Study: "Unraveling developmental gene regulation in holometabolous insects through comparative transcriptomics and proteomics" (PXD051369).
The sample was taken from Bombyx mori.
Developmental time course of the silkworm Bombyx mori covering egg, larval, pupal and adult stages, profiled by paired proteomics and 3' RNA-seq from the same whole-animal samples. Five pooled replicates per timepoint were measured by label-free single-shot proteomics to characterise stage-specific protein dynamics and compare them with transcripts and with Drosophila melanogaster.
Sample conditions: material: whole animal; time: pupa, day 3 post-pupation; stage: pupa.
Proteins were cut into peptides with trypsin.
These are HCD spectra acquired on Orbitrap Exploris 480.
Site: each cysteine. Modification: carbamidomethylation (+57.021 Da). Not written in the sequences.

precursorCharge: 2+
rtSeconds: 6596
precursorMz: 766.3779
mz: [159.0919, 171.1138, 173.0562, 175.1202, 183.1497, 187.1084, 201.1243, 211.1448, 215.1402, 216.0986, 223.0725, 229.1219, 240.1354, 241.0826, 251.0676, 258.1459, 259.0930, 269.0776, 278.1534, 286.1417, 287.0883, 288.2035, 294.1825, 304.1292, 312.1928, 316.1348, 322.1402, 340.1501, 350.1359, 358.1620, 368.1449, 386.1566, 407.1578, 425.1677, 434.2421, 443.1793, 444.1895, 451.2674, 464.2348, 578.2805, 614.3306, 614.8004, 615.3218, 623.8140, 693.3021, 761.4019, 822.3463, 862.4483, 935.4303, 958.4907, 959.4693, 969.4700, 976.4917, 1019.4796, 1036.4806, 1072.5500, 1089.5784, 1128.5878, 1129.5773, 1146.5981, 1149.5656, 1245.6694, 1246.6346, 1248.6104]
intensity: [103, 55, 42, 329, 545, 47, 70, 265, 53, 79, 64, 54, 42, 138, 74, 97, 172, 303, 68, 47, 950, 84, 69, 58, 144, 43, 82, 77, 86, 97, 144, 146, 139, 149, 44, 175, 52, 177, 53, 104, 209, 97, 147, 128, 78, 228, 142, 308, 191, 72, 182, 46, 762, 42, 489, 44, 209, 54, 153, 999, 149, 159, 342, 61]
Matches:
* (ac)-EDVGLNTFYYLR (confidence 75%)
Marked peaks:
1146.5981	y9
287.0883	b2
976.4917	y7
175.1202	y1
862.4483	y6
269.0776	b2-H2O
761.4019	y5
1089.5784	y8
614.3306	y4
959.4693	y7-NH3
451.2674	y3
443.1793	b4
259.0930	a2
1245.6694	y10
1129.5773	y9-NH3
425.1677	b4-H2O
386.1566	b3
368.1449	b3-H2O
358.1620	a3
288.2035	y2
216.0986	int(NT)
171.1138	int(GL)
1128.5878	y9-H2O
1072.5500	y8-NH3
434.2421	y3-NH3